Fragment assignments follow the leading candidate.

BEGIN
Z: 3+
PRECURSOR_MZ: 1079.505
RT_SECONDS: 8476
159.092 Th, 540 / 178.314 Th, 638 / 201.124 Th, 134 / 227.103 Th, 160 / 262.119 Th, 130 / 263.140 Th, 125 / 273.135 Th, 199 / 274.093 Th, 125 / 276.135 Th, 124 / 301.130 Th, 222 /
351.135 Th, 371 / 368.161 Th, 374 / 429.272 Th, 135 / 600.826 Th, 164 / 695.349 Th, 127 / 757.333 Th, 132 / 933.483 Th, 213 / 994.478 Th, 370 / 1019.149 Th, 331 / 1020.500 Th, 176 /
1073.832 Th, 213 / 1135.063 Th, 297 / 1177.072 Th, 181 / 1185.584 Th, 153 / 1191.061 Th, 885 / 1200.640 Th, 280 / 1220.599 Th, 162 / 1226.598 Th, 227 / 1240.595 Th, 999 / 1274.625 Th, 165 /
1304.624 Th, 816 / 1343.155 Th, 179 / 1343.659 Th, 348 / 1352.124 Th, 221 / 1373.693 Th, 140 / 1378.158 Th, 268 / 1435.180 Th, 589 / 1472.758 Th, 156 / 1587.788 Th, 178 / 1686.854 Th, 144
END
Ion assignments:
* 159.092 = Imm-W
* 201.124 = int. IS
* 227.103 = int. PE
* 262.119 = int. FN
* 273.135 = int. NW-CO
* 276.135 = int. QF
* 301.130 = int. NW
* 368.161 = y2
* 757.333 = y5
* 1020.500 = b18^2+
* 1073.832 = precursor-NH3^3+
* 1191.061 = b21^2+
* 1240.595 = b22^2+
* 1274.625 = b11
* 1304.624 = b23^2+
* 1373.693 = b12
* 1378.158 = b24^2+
* 1435.180 = b25^2+
* 1472.758 = b13
* 1587.788 = b14
* 1686.854 = b15
Matches:
* MISRTPEVTC(+57.02)VVVDVSHEDPEVQFNWY, very likely
PTMs: carbamidomethylation on C10
Matched intensity: 59%
Species: Homo sapiens
Stretches of unproven order: M1-V11, S16-E18, D19-E21, W26-Y27

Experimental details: Organism: Homo sapiens. The sample: method: Orbitrap Fusion Lumos, chymotrypsin digest, EThcD. Enzyme: chymotrypsin. Fragmented using HCD.